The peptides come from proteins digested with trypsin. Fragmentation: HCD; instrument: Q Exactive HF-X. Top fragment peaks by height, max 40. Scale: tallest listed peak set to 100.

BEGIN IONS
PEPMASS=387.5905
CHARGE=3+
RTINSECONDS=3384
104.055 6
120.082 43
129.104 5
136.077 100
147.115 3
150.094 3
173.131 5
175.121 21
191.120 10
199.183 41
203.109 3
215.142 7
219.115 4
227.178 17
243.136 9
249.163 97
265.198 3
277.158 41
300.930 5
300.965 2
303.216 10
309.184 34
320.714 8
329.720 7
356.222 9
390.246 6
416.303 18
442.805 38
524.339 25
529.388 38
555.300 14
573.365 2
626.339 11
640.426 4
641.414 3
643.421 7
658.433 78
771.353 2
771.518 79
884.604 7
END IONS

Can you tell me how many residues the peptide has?
The peptide is 9 residues long.

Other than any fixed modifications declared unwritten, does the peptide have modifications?
No.

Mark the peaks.
y1 +R (175.121) | y2 +K (303.216) | y3 +I (416.303) | y4 +L (529.388) | y4^2 (265.198) | y5 +E (658.433) | y5^2 (329.720) | y6 +L (771.518) | y7 +L (884.604) | y7^2 (442.805) | y8^2 +Y (524.339) | b2 +IY (277.158) | b3 +L (390.246) | y5-H2O (640.426) | y5-H2O^2 (320.714) | a2 (249.163) | int LL-CO (199.183) | int LE-CO (215.142) | int LL (227.178) | int LE (243.136) | int LLE (356.222) | immonium Y (136.077)

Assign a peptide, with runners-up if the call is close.
IYLLELIKR
P(correct): 99%
Also possible: n/a

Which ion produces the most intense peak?
m/z 136.077, ion immonium Y, the immonium ion of tyrosine.

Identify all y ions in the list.
y1, y2, y3, y4, y5, y6, y7 and y8.

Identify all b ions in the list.
b2 and b3.

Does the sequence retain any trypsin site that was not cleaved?
1 (after K8).